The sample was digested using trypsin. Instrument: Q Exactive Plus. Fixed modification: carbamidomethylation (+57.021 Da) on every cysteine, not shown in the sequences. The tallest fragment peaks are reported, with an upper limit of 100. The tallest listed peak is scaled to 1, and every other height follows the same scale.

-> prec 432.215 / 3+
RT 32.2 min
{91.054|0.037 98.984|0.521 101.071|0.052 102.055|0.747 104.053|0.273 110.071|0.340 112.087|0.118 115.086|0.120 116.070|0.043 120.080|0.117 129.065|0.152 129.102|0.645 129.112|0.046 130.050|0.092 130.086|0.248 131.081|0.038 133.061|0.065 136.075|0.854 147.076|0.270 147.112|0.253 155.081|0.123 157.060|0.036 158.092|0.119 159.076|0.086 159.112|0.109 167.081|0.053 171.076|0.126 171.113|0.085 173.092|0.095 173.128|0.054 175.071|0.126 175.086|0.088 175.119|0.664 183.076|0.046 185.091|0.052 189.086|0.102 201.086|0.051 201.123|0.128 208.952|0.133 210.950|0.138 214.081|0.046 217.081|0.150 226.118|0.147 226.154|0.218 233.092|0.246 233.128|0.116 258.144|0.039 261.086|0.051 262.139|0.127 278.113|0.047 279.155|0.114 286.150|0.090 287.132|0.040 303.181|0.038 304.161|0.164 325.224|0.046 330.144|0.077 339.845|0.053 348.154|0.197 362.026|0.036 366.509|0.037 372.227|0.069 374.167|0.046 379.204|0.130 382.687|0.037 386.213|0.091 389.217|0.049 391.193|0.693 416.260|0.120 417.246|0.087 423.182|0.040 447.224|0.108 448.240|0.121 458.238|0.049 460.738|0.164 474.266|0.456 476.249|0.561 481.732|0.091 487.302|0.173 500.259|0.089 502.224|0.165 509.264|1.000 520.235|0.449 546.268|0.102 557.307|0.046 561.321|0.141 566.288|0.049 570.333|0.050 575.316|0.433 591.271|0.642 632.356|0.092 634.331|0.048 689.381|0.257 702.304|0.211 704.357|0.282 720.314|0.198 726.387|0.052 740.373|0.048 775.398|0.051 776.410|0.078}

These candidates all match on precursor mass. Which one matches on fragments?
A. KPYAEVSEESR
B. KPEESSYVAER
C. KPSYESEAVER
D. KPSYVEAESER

The answer is KPSYVEAESER, option D.

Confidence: 99%
What each peak is:
136.075: imm(Y)
102.055: imm(E)
391.193: y3
175.119: y1
591.271: y5
476.249: b4
520.235: y4
575.316: b5
704.357: b6
226.154: b2
702.304: y6-H2O
720.314: y6
348.154: int PSY
502.224: y4-H2O
304.161: y2
158.092: y1-NH3
112.087: imm(R-NH3)
279.155: b5-H2O++
447.224: int PSYV
286.150: y2-H2O
330.144: int PSY-H2O
775.398: b7
458.238: b4-H2O
129.112: imm(R)
557.307: b5-H2O
374.167: y3-NH3
287.132: y2-NH3
Probable second peptide in the scan: SSGALSVDK [z=2] - y1 147.112, b2 175.071, y2 262.139, y4 448.240, y5 561.321, y6 632.356, y7 689.381, y8 776.410